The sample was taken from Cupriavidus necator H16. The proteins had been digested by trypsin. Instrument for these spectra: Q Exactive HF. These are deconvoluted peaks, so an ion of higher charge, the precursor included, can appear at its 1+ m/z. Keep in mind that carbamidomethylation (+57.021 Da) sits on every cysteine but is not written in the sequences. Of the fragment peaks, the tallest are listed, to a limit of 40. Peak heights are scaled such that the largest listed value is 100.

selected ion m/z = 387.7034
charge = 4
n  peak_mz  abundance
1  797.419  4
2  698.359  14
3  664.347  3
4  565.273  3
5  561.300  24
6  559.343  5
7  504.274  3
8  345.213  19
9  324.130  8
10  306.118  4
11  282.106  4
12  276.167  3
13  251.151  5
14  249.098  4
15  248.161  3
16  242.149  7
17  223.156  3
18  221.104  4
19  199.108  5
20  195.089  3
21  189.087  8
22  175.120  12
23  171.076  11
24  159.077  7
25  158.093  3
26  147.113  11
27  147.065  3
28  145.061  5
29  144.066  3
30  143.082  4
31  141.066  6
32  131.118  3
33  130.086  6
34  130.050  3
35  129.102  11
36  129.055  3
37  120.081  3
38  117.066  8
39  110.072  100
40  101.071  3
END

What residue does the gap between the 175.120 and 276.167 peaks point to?
The gap is 101.047, which matches threonine (T), residue mass 101.048.

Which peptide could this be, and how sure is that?
SGEHLQVVHGDITR
Posterior probability: 99%

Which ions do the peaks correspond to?
101.071 is imm(Q) | 110.072 is imm(H) | 117.066 is a(2)+ | 145.061 is b(2)+ | 158.093 is y(1)-NH3+ | 175.120 is y(1)+ | 195.089 is int. HG | 223.156 is int. HL-CO | 242.149 is int. LQ | 251.151 is int. HL | 276.167 is y(2)+ | 306.118 is int. GEH-H2O | 324.130 is int. GEH | 504.274 is y(4)+ | 561.300 is y(5)+ | 698.359 is y(6)+ | 797.419 is y(7)+

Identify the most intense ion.
m/z 110.072 is identified as imm(H), representing the immonium ion of histidine.

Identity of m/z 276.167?
m/z 276.167 is y(2)+: the last 2 residues (TR), charge 1+.

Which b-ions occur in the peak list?
b2.

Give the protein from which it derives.
Macro domain-containing protein in gbd 3'region (Q44020), residues 2 to 15; number of other genes with the same peptide: 3.